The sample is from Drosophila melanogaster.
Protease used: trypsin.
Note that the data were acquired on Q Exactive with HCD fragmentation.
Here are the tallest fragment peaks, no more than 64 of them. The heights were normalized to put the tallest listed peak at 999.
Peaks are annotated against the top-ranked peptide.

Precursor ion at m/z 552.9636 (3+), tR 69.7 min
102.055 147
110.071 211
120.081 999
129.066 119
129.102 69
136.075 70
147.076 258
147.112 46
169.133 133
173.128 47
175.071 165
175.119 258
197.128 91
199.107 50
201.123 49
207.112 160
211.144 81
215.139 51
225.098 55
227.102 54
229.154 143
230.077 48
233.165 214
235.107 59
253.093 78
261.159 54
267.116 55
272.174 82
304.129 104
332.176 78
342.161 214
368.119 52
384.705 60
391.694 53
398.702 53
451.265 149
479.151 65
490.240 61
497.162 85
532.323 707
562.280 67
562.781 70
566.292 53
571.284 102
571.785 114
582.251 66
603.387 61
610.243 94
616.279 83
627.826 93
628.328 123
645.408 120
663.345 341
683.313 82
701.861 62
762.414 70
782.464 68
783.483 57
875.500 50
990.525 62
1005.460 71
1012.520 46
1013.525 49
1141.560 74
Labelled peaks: 110.071 (imm H) | 120.081 (imm F) | 136.075 (imm Y) | 169.133 (a2) | 175.119 (y1) | 197.128 (b2) | 332.176 (y5^2) | 391.694 (b7^2) | 451.265 (y3) | 566.292 (y4) | 663.345 (y5) | 683.313 (PVFSHD internal) | 762.414 (y6) | 875.500 (y7) | 990.525 (y8)
ID: VPVFSHDIVPDYLR
Chance of being right: 99%
Other contenders: n/a
Calculated monoisotopic mass: 1655.8671 Da; Explained intensity: 35%; Bonds covered: 8 of 13; Species: Drosophila melanogaster; Neutral mass: 1655.869 Da